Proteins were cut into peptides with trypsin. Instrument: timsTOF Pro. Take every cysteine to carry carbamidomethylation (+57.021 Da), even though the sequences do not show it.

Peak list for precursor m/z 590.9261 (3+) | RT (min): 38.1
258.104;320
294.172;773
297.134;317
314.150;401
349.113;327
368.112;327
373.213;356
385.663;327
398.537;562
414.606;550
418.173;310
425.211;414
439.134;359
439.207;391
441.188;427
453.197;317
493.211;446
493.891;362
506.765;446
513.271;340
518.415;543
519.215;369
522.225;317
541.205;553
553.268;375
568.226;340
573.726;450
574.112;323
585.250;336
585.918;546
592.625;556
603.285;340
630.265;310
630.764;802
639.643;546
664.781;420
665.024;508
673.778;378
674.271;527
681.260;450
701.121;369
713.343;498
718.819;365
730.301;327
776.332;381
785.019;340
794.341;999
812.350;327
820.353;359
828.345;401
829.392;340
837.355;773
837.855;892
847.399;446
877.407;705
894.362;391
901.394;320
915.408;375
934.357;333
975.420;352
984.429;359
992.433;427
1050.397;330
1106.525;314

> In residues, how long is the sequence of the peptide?
A total of 15 residues.

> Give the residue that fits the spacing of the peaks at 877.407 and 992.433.
The gap equals 115.026 and corresponds to aspartate (D), which has a residue mass of 115.027.

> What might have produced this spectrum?
PSCTGYIDHDISMFK (prob. 99%)

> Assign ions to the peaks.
{"y2": 294.172, "internal-SCT": 349.113, "internal-DHD": 368.112, "y3": 425.211, "y7++": 439.207, "y9++": 553.268, "b10++": 573.726, "prec-NH3+++": 585.250, "b11++": 630.265, "b12-H2O++": 664.781, "b12++": 673.778, "b13-H2O++": 730.301, "y14-H2O++": 828.345, "y14++": 837.355, "y14++ 13C": 837.855, "y7": 877.407, "b8": 894.362, "y8-NH3": 975.420, "y8": 992.433}

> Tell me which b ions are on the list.
b8, b10, b11 and b12.

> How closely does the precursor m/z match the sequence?
From the calculated m/z, 590.9324, an error of -10.6 ppm follows.

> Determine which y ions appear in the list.
y2, y3, y7, y8, y9 and y14.

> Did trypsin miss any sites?
Count: 0.